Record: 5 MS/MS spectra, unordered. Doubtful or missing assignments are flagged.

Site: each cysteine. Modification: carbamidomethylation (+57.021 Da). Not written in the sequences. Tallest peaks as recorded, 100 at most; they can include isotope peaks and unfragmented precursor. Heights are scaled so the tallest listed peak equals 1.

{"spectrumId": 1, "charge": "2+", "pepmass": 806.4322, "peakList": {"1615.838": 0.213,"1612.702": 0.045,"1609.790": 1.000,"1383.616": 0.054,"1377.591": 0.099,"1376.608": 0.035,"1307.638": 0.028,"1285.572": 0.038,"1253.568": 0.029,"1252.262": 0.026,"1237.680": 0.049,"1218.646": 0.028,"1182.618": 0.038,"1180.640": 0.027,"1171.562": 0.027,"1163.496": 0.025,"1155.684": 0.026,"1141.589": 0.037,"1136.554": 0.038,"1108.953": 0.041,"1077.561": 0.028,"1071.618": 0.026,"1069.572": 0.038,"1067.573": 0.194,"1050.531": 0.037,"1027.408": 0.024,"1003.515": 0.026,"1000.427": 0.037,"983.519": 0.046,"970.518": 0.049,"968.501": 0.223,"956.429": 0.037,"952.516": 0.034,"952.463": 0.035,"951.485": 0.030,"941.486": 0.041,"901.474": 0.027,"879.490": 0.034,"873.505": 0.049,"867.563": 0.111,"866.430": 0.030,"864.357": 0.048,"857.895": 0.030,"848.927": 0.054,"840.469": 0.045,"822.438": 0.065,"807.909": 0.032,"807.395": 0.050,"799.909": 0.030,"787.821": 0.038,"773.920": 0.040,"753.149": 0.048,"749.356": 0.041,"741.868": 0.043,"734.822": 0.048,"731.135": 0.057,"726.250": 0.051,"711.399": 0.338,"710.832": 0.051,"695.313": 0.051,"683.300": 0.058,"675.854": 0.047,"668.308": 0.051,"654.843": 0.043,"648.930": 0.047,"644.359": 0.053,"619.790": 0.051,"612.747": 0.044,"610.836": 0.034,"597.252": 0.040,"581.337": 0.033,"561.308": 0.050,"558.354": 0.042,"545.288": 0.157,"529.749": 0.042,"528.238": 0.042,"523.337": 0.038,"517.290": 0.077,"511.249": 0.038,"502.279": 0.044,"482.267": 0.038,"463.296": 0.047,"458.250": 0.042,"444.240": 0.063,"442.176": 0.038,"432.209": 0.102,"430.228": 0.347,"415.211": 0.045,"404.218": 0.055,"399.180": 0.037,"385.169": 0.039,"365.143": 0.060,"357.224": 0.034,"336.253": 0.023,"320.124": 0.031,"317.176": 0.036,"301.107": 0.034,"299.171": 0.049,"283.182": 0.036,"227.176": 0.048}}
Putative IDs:
- ISSSGIVEQPLAPADK (fairly high, 90%)
Modified residues: none
Calculated mass: 1610.8516 Da
Mass error: -1.1 ppm
Explained intensity: 27%
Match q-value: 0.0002
Protein: Protein O-mannosyl-transferase TMTC3 (Tmtc3, Q8BRH0)
Position in protein: 823-838
Peak labels: y4 = 430.228, y7 = 711.399, y9 = 968.501, y10 = 1067.573, y11 = 1180.640, y12 = 1237.680, b5 = 432.209, b6 = 545.288, b7 = 644.359, b9 = 901.474, b12 = 1182.618, y8-NH3 = 822.438, y9-NH3 = 951.485, y10-NH3 = 1050.531, y12-NH3++ = 610.836

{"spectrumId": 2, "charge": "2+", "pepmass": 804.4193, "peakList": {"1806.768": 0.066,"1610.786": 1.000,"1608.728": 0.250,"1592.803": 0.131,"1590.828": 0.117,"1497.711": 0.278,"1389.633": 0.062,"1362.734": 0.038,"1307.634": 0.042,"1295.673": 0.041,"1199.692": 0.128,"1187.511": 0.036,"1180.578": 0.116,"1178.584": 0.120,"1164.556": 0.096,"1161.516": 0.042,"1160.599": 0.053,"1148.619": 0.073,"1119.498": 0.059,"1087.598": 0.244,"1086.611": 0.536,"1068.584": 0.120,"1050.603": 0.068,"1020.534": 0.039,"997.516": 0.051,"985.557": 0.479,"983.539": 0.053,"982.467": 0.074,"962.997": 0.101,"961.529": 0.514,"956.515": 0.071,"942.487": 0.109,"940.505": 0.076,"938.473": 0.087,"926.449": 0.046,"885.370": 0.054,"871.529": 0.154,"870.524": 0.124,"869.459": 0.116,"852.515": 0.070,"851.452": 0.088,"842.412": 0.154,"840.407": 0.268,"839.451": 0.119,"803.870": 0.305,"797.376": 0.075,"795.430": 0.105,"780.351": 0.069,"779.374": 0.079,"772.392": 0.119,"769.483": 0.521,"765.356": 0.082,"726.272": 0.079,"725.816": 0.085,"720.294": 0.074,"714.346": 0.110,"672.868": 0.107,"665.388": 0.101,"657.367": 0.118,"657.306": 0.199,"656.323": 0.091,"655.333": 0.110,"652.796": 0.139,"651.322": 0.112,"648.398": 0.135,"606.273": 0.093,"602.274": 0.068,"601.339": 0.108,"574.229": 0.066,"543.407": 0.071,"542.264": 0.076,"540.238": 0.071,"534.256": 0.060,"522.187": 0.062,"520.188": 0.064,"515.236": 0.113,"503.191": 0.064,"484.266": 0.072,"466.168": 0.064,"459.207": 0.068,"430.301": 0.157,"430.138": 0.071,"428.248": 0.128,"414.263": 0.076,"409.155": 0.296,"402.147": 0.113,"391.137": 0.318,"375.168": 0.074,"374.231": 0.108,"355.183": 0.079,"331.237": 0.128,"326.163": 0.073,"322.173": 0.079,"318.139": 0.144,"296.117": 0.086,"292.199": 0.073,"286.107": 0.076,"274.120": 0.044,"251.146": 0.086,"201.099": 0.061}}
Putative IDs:
- FTCITDTPEIVLAK (high, 99%)
Modified residues: only the fixed ones
Calculated mass: 1606.8276 Da
Mass error: -2.2 ppm
Explained intensity: 25%
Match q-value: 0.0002
Protein: Nebulin (Neb, A0A571BF58)
Position in protein: 3909-3922
Peak labels: y3 = 331.237, y4 = 430.301, y7 = 769.483, y8 = 870.524, y9 = 985.557, y10 = 1086.611, y11 = 1199.692, b3 = 409.155, y8-H2O = 852.515, y10-H2O = 1068.584, b3-H2O = 391.137, b6-H2O = 720.294, precursor-H2O++ = 795.430, internal-TCI = 375.168

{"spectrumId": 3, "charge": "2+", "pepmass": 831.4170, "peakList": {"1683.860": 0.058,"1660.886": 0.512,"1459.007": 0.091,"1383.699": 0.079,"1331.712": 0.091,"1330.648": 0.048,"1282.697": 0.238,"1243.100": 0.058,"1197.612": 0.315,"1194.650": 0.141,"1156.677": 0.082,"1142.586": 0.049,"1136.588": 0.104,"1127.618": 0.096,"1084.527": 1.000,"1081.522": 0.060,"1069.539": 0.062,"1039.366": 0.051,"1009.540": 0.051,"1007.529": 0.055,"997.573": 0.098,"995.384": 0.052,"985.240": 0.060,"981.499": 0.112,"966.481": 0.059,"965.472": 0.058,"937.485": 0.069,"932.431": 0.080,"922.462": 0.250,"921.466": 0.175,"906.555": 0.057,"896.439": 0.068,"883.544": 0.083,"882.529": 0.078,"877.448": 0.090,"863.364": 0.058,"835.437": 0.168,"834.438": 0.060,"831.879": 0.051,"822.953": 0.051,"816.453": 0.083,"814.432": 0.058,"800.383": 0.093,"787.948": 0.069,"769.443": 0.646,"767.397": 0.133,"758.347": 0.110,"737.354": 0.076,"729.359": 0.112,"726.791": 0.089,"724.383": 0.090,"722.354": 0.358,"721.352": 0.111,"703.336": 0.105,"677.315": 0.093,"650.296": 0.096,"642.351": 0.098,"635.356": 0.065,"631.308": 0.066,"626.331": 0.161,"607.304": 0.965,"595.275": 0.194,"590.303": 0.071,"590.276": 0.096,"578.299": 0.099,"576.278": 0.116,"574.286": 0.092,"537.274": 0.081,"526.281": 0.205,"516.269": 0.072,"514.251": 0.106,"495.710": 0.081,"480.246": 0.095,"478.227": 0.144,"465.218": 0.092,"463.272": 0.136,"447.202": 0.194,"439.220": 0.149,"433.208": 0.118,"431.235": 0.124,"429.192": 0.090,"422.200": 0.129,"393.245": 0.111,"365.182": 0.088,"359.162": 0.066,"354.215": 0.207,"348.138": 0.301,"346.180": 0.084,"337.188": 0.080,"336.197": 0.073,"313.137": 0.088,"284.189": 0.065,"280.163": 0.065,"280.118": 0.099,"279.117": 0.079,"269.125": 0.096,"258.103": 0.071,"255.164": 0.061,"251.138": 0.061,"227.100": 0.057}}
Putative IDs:
- MFSVLYSLNPEAYK (high, 99%)
Modified residues: none
Calculated mass: 1660.8171 Da
Mass error: +1.4 ppm
Explained intensity: 30%
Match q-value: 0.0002
Protein: Alpha-2-macroglobulin-like protein 1 (A2ml1, Q3UU35)
Position in protein: 464-477
Peak labels: y5 = 607.304, y6 = 721.352, y7 = 834.438, y8 = 921.466, y9 = 1084.527, y10 = 1197.612, y12 = 1383.699, b2 = 279.117, b4 = 465.218, b5 = 578.299, y5-NH3 = 590.276, y6-H2O = 703.336, y10-H2O++ = 590.303, b3-H2O = 348.138, b4-H2O = 447.202, internal-YSLN = 478.227

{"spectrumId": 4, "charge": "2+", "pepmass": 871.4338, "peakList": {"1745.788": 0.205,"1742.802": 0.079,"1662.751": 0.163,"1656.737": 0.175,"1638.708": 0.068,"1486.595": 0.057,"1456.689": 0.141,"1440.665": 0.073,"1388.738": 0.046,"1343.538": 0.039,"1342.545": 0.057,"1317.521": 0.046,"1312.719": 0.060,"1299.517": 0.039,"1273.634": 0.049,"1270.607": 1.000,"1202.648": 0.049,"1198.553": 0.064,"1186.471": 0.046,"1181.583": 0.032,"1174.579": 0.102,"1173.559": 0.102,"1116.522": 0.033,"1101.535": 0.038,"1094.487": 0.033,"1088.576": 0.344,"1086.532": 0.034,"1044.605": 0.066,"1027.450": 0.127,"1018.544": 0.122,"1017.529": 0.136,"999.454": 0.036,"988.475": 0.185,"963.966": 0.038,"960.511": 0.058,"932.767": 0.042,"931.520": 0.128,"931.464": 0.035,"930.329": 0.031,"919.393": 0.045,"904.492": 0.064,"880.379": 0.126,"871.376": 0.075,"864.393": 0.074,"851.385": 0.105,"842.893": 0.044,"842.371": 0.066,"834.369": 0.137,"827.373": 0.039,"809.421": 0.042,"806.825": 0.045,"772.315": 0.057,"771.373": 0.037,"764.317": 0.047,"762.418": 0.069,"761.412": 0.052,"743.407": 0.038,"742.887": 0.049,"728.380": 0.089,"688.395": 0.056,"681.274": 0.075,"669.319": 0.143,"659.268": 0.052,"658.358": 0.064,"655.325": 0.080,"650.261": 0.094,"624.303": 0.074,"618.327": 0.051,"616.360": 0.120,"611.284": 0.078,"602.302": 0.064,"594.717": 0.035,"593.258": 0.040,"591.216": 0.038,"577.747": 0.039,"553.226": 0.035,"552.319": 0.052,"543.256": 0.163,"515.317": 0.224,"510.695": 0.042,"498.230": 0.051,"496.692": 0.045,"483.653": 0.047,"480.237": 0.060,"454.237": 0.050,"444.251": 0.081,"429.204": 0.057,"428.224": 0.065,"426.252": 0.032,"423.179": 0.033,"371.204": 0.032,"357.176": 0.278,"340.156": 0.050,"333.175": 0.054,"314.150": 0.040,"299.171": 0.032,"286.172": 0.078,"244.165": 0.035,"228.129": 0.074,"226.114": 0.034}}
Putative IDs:
- ALTWPGQGVYYDFPK (high, 99%)
Modified residues: none
Calculated mass: 1740.8512 Da
Mass error: +1.1 ppm
Explained intensity: 22%
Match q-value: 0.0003
Protein: Sperm-associated microtubule inner protein 4 (Spmip4, Q9D5Y0)
Position in protein: 217-231
Peak labels: y2 = 244.165, y5 = 669.319, y7 = 931.464, y8 = 988.475, y9 = 1116.522, y10 = 1173.559, y11 = 1270.607, y12 = 1456.689, b3 = 286.172, b4-H2O = 454.237

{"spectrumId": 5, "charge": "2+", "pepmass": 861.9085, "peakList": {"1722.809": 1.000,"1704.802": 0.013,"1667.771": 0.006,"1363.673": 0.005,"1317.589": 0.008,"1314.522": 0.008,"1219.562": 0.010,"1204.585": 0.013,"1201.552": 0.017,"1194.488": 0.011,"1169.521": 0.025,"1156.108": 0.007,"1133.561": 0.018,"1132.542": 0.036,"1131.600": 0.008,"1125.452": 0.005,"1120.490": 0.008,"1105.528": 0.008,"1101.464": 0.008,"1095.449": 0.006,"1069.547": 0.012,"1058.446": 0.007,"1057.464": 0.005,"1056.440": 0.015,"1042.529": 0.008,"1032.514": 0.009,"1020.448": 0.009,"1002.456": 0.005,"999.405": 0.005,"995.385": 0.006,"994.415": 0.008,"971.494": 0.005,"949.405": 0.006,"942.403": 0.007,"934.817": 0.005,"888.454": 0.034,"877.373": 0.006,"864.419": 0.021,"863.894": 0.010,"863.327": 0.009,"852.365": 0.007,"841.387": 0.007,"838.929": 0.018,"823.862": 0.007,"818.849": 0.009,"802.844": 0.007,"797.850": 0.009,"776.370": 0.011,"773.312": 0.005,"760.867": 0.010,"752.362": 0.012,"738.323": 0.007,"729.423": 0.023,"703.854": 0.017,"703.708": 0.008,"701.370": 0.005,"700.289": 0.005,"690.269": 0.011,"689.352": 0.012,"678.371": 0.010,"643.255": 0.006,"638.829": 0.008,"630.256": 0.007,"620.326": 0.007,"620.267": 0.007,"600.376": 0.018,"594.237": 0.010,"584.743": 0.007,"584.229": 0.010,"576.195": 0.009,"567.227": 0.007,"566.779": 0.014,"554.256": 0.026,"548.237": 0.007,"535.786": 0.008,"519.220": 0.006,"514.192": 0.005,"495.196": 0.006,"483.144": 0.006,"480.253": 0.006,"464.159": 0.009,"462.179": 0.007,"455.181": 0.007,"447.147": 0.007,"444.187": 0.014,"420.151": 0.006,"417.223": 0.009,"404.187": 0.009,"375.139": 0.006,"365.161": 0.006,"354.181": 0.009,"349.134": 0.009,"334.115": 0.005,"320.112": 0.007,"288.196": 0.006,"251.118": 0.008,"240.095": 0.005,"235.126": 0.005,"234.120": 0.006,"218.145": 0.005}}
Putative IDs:
- AMDEERFDEAIQLR (low, 60%)
Peak labels: y5 = 600.376, y6 = 729.423, y10++ = 638.829, y12++ = 760.867, b4 = 447.147, b5 = 576.195, b10 = 1194.488, y12-NH3++ = 752.362, precursor = 1722.809

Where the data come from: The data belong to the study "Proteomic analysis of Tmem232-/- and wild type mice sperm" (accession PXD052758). Sample: Mus musculus. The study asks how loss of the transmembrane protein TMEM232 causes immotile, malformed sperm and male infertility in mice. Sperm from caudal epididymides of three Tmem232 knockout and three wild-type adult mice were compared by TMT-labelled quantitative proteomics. Digest: trypsin. The instrument used was timsTOF Pro. Peaks come from MaxQuant's processed lists, in which most multiply charged fragments are given as 1+.